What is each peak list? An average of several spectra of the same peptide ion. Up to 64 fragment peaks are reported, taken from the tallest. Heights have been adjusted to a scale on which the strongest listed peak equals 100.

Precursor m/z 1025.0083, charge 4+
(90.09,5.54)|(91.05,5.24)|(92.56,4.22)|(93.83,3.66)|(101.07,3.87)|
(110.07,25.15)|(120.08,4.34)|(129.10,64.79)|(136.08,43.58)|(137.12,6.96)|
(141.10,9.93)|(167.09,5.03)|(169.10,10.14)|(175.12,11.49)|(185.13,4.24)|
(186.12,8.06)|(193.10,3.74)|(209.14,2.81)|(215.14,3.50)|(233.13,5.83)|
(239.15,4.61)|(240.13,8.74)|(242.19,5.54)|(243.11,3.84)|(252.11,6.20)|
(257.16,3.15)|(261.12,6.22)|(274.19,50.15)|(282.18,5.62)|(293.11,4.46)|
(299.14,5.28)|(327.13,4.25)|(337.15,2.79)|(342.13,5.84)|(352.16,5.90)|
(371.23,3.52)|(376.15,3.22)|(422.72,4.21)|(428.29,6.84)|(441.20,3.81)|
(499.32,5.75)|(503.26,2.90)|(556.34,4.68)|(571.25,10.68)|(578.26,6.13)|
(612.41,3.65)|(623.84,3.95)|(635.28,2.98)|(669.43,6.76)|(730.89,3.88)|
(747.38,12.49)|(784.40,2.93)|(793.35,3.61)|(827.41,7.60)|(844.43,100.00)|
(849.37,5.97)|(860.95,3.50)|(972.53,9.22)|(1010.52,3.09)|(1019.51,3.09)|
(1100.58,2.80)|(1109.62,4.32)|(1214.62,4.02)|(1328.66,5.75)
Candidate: LKKEIPDEVHVDPYLC[Carbamidomethyl]TYYYEINNQKPPFNDVR - 90%
Formula: C187H278N46O56S
Calculated monoisotopic mass: 4096.0041 Da
Bond coverage: 13 of 32
Protein: Periplasmic oligopeptide-binding protein OppA (oppA, P23843)
Organism: Escherichia coli
Order taken from the database: L1-K2, K3-E4, P6-T17, Y18-I22, P28-F29, N30-D31
Fragment ions: 175.12 is y1 | 274.19 is y2 | 503.26 is y4 | 747.38 is y6 | 844.43 is y7 | 422.72 is y7²⁺ | 972.53 is y8 | 1100.58 is y9 | 1214.62 is y10 | 1328.66 is y11 | 242.19 is b2 | 499.32 is b4 | 612.41 is b5 | 1019.51 is b17²⁺ | 257.16 is y2-NH3 | 827.41 is y7-NH3 | 1010.52 is b17-H2O²⁺ | 233.13 is PY-CO internal | 243.11 is NQ internal | 261.12 is PY internal | 293.11 is YE internal | 299.14 is YY-CO internal | 327.13 is YY internal | 342.13 is PDE internal | 352.16 is HVD internal | 371.23 is KEI internal | 376.15 is DPY internal | 441.20 is PDEV internal | 571.25 is PPFND internal | 578.26 is PDEVH internal | 635.28 is PYLC[Carbamidomethyl]T internal | 101.07 is Imm-Q | 110.07 is Imm-H | 120.08 is Imm-F | 136.08 is Imm-Y

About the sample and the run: Source species: Escherichia coli. MS2 fragmentation method: HCD.